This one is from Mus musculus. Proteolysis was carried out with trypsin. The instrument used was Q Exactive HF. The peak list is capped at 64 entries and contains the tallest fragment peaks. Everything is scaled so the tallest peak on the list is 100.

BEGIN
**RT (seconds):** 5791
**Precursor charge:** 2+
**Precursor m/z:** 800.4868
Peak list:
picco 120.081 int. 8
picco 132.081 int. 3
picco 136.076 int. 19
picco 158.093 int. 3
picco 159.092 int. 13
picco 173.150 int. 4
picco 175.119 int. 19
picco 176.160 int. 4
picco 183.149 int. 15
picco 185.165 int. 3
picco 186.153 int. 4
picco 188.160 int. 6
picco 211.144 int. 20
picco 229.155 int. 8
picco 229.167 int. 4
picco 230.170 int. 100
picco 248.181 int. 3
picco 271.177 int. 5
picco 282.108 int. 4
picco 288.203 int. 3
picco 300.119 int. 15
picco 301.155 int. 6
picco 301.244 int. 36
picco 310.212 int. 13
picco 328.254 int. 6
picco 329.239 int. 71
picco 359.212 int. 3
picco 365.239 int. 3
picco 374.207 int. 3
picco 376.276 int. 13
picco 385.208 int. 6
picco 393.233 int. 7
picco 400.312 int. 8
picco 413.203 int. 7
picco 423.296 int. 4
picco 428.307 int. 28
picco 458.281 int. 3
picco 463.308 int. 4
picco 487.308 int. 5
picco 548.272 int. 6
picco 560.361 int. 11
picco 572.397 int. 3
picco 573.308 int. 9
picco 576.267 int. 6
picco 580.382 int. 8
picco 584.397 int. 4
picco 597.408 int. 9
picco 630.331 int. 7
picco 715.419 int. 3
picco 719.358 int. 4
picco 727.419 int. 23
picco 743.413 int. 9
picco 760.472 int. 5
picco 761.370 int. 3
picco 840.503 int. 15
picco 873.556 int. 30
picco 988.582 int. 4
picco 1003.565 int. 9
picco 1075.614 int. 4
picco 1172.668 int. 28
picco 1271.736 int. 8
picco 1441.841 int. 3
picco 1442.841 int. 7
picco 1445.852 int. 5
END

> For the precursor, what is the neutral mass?
Taking the proton mass 1.00728 off the m/z and then multiplying by 2 gives 1598.959 Da.

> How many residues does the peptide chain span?
It has 12 residues.

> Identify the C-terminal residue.
R, arginine.

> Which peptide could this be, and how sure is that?
[TMT6plex]-VVPSDLYPLVLR
How sure: confident, 99%

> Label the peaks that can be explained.
136.076: immonium Y
158.093: y1-NH3
175.119: y1
183.149: int PL-CO
211.144: int PL
230.170: cleaved tag
271.177: y2-NH3
282.108: int PSD-H2O
288.203: y2
300.119: int PSD
301.244: a1
310.212: int PLV
329.239: b1
374.207: int LYP
400.312: a2
413.203: int PSDL
423.296: int PLVL
428.307: b2
576.267: int PSDLY
580.382: y5-NH3
597.408: y5
727.419: b5
760.472: y6
840.503: b6
873.556: y7
988.582: y8
1003.565: b7
1075.614: y9
1172.668: y10
1271.736: y11